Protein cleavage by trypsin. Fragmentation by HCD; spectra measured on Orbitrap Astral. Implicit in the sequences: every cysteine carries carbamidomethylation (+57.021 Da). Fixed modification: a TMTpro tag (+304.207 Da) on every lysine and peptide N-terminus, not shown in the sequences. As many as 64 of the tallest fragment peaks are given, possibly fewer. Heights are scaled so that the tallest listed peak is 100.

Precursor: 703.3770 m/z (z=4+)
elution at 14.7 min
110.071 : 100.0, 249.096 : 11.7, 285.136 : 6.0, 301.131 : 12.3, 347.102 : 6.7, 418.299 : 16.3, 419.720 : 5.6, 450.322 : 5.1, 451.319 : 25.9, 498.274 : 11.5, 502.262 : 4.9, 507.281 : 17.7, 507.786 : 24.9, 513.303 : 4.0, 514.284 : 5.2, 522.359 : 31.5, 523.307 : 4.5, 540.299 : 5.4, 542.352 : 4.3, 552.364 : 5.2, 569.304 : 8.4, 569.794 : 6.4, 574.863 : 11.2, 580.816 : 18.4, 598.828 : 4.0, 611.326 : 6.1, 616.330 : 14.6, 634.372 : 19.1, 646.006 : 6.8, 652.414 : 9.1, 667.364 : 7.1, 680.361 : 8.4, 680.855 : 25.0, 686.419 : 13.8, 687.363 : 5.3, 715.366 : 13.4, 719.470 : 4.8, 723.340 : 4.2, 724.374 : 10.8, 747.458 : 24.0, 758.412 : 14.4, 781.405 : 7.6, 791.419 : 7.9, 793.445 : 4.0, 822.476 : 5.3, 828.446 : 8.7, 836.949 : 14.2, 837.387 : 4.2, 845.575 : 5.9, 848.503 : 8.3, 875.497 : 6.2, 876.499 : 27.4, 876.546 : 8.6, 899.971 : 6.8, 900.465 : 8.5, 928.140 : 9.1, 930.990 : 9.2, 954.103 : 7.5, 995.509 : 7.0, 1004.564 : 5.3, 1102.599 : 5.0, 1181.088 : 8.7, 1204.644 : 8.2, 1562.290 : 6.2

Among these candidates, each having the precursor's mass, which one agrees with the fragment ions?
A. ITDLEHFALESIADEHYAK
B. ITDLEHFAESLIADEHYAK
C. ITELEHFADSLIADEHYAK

The answer is B, ITDLEHFAESLIADEHYAK. Count the b and y ions that match: 11 for A, 13 for B and 8 for C.

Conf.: high
Ion assignments:
  110.071 H immonium
  522.359 y2
  876.499 b5
  451.319 y1
  680.855 b9++
  747.458 b4
  634.372 b3
  580.816 b7++
  507.281 b6++
  418.299 b1
  616.330 b8++
  715.366 b10-H2O++
  301.131 int(HY)
  498.274 b6-H2O++
  724.374 b10++
  828.446 b12-H2O++
  569.304 y7++
  848.503 a5
  781.405 y11-H2O++
  285.136 int(HF)
  822.476 y4